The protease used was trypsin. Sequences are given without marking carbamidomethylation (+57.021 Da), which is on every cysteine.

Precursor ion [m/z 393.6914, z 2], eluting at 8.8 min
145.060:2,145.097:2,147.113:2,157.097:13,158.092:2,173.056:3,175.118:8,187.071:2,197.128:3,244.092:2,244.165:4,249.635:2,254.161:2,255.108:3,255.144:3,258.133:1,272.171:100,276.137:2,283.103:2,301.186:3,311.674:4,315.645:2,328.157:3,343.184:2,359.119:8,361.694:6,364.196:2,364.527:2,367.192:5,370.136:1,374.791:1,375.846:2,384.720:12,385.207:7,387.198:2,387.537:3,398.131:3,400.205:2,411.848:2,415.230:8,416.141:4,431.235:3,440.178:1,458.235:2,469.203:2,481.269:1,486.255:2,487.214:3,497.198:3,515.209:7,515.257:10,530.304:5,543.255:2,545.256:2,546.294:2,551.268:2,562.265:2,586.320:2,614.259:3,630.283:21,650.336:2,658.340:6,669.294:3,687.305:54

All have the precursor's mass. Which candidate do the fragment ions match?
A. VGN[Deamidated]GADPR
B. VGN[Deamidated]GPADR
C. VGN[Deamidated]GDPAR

A, which is VGN[Deamidated]GADPR. b and y ions matched in the spectrum: 11 for A, 8 for B and 8 for C.

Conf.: high
Ions assigned:
175.118: y1
272.171: y2
387.198: y3
458.235: y4
515.257: y5
258.133: y5²⁺
630.283: y6
315.645: y6²⁺
687.305: y7
157.097: b2
515.209: b6
158.092: y1-NH3
254.161: y2-H2O
255.144: y2-NH3
669.294: y7-H2O
497.198: b6-H2O
487.214: a6
145.060: internal GN[Deamidated]-CO
173.056: internal GN[Deamidated]
187.071: internal AD
244.092: internal N[Deamidated]GA
359.119: internal N[Deamidated]GAD